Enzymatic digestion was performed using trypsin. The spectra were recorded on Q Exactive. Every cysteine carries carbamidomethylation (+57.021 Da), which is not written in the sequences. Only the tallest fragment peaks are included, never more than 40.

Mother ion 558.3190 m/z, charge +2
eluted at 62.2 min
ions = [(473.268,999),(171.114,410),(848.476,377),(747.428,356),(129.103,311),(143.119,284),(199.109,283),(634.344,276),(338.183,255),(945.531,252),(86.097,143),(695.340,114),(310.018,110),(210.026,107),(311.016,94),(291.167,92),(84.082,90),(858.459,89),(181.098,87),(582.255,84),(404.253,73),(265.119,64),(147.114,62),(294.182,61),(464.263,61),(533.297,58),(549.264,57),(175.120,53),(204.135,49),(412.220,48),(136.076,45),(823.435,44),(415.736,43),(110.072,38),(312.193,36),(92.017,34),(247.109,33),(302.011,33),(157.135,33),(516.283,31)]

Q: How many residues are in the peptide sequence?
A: Length: 11 residues.

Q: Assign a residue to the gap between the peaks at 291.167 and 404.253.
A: The observed gap, 113.086, agrees with the residue mass of leucine or isoleucine (L/I), 113.084.

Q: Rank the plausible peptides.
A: VAPTITELSGK (99%)

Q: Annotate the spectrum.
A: 473.268 y9 2+ | 171.114 b2 | 848.476 y8 | 747.428 y7 | 129.103 y1-H2O | 143.119 a2 | 199.109 internal-PT | 634.344 y6 | 945.531 y9 | 86.097 L/I immonium | 291.167 y3 | 84.082 K-NH3 immonium | 181.098 internal-PT-H2O | 404.253 y4 | 147.114 y1 | 294.182 internal-PTI-H2O | 464.263 y9-H2O 2+ | 533.297 y5 | 204.135 y2 | 415.736 y8-H2O 2+ | 312.193 internal-PTI

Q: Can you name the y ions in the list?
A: y1, y2, y3, y4, y5, y6, y7, y8 and y9.

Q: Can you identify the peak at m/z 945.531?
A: The ion observed at m/z 945.531 is y9. It represents the last 9 residues (PTITELSGK), charge 1+.